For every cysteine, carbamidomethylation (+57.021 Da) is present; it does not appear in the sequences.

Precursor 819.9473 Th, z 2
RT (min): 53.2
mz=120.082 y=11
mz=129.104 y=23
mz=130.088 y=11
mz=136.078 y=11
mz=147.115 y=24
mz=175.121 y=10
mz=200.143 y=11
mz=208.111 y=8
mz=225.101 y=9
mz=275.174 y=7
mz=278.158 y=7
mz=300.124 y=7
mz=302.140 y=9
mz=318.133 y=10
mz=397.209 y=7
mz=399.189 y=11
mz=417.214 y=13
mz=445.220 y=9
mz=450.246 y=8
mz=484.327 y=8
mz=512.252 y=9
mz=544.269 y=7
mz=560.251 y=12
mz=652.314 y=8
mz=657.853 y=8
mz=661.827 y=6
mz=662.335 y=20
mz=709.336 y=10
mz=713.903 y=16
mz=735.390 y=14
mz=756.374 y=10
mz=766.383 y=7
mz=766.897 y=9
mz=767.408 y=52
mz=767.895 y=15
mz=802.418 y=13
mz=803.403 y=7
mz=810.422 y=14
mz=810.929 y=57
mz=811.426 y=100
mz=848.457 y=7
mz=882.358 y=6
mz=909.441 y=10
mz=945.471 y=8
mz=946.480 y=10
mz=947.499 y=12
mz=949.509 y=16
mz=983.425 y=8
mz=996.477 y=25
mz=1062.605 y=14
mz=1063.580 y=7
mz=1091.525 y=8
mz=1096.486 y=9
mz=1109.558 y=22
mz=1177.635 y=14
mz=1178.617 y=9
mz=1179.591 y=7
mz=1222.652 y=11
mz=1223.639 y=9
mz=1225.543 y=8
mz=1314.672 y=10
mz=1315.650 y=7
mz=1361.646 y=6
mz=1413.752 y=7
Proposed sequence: QPVHDLTIGVEFGAR 99%
Modified residues: none; Chemical formula: C73H115N21O22; Calculated mass: 1637.8526 Da; Precursor mass error: +16.8 ppm; Cleavages seen: 9 of 14; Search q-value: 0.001; Order taken from the database: Q1-P2, G9-E11, F12-A14
Ion assignments: 120.082: immonium F, 175.121: y1, 208.111: b2-H2O, 445.220: b4-NH3, 450.246: y4, 560.251: b5-NH3, 657.853: y12^2, 735.390: y7, 810.929: precursor-H2O^2, 811.426: precursor-NH3^2, 848.457: y8, 949.509: y9, 1062.605: y10, 1177.635: y11, 1314.672: y12, 1413.752: y13

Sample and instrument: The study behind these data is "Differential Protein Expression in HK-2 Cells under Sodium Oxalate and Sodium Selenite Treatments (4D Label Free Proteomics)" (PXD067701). Source species: Homo sapiens. Recorded for this sample: strain: HK-2; material: cells; treatment: sodium oxalate. Digestion protease: trypsin. Acquisition details: instrument Q Exactive, fragmentation HCD.